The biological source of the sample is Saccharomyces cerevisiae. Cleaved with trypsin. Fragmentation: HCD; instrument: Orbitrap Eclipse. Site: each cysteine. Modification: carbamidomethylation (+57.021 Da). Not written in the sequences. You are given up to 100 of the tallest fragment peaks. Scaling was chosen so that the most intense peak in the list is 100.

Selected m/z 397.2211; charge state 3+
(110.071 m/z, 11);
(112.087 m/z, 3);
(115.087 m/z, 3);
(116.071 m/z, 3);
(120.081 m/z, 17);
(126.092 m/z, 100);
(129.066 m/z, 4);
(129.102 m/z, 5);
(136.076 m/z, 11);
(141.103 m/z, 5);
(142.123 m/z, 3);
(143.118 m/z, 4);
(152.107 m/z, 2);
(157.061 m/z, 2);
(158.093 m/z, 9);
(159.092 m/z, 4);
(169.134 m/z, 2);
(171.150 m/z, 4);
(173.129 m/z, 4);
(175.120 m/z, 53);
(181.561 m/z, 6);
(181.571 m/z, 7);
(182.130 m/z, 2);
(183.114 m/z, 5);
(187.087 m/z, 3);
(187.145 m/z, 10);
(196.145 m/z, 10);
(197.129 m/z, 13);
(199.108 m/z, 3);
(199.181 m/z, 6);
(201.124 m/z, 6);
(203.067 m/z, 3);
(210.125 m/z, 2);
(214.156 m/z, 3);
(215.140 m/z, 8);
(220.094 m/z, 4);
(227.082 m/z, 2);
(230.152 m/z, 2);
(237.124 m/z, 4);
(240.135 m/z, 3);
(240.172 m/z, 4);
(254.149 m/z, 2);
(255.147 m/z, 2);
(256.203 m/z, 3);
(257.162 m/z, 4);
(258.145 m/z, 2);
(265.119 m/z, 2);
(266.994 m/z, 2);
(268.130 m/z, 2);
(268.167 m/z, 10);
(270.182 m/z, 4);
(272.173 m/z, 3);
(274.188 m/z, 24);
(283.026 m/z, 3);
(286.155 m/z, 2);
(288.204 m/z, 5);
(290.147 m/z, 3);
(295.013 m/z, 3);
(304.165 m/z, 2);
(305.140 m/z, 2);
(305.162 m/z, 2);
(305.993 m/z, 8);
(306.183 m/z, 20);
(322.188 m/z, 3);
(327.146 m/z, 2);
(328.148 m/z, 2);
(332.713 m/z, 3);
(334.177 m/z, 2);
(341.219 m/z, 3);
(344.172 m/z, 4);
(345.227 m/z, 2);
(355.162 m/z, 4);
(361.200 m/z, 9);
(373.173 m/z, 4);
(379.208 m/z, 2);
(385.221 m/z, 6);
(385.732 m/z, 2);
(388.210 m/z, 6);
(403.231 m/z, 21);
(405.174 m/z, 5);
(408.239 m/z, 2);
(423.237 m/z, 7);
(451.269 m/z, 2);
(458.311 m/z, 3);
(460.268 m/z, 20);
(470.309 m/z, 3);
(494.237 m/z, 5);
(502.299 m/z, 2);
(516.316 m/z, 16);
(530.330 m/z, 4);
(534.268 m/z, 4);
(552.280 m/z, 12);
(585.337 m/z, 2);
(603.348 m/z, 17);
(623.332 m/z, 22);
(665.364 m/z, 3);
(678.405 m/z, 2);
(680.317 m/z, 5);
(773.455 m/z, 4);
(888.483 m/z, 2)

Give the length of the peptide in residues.
10 amino acid residues.

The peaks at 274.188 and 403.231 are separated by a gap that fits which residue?
It works out to 129.043, which fits glutamate (E) (residue mass 129.043).

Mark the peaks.
175.120 -> y1 +R | 274.188 -> y2 +V | 403.231 -> y3 +E | 516.316 -> y4 +L | 603.348 -> y5 +S | 773.455 -> y6 +K(+42.01) | 888.483 -> y7 +D | 215.140 -> b2 +LT | 158.093 -> y1-NH3 | 257.162 -> y2-NH3 | 385.221 -> y3-H2O | 585.337 -> y5-H2O | 197.129 -> b2-H2O | 187.145 -> a2 | 355.162 -> int(SDK(+42.01)-H2O) | 373.173 -> int(SDK(+42.01)) | 112.087 -> Imm-R-NH3 | 126.092 -> Imm-K(ac)-NH3 | 143.118 -> Imm-K(ac)

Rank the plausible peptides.
LTSDK(+42.01)SLEVR (firm)

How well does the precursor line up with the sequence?
+5.4 ppm, based on a calculated m/z of 397.2189.

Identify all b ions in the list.
b2.

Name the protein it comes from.
Importin subunit beta-4 (KAP123, P40069), residues 912 to 921.